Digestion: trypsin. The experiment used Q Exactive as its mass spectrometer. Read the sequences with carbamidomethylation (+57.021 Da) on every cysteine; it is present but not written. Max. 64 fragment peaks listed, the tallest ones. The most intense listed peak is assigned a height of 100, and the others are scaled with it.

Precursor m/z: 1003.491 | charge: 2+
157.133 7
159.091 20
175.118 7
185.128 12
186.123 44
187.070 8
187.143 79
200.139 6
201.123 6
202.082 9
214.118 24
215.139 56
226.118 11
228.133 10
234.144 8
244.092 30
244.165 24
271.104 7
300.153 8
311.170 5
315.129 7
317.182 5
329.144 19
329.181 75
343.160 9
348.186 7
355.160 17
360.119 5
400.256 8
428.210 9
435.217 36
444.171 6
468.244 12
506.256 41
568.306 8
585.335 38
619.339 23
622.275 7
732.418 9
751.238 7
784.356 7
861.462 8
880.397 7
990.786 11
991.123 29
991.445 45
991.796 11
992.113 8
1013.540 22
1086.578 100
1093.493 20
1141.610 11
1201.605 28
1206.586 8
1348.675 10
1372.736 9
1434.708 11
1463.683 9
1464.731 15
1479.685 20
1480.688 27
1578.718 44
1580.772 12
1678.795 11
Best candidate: TINVDDFDPQELLASNSK (0.99)
Explained intensity: 59%; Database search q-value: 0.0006; Precursor neutral mass: 2004.967 Da; Residues the ladder does not order: T1-I2, P9-Q10, S17-K18
Peaks accounted for: 234.144 -> y2 +SK, 348.186 -> y3 +N, 435.217 -> y4 +S, 506.256 -> y5 +A, 619.339 -> y6 +L, 732.418 -> y7 +L, 861.462 -> y8 +E, 1086.578 -> y10 +PQ, 1201.605 -> y11 +D, 1348.675 -> y12 +F, 1463.683 -> y13 +D, 1578.718 -> y14 +D, 215.139 -> b2 +TI, 329.181 -> b3 +N, 311.170 -> b3-H2O, 187.143 -> a2, 157.133 -> internal LA-CO, 185.128 -> internal LA, 186.123 -> internal NV-CO, 200.139 -> internal IN-CO, 202.082 -> internal SN, 214.118 -> internal NV, 226.118 -> internal PQ, 228.133 -> internal IN, 329.144 -> internal NVD, 355.160 -> internal PQE, 444.171 -> internal NVDD, 468.244 -> internal PQEL